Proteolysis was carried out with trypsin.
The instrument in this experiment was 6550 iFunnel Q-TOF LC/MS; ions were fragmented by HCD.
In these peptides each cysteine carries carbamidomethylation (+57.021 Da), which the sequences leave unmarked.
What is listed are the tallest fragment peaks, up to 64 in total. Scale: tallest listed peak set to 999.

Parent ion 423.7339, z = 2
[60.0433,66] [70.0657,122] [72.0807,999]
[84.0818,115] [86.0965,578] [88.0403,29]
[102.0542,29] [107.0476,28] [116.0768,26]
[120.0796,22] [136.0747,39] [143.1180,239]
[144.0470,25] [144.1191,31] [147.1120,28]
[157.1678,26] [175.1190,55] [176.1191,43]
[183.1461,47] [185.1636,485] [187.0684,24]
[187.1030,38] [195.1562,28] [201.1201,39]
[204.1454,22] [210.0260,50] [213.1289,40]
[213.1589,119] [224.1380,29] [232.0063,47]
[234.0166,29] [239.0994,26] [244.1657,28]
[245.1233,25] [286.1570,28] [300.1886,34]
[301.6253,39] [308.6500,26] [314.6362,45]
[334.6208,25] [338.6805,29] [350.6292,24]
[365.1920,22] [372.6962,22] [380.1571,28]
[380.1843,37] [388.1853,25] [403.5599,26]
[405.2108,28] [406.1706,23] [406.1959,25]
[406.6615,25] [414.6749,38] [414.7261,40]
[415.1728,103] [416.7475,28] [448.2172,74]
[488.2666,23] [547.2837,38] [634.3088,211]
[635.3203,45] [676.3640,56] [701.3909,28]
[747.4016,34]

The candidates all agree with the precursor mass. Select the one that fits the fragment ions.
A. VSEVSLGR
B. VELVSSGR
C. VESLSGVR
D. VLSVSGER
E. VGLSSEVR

D
Matched b and y ions: 2 for A, 2 for B, 2 for C, 7 for D and 2 for E.

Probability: 0.90
Fragment annotation:
| m/z | ion |
|---|---|
| 60.0433 | imm S |
| 72.0807 | imm V |
| 86.0965 | imm L/I |
| 102.0542 | imm E |
| 175.1190 | y1 |
| 185.1636 | a2 |
| 213.1589 | b2 |
| 300.1886 | b3 |
| 308.6500 | y6-H2O^2 |
| 365.1920 | y7-H2O^2 |
| 414.7261 | precursor-H2O^2 |
| 448.2172 | y4 |
| 547.2837 | y5 |
| 634.3088 | y6 |
| 747.4016 | y7 |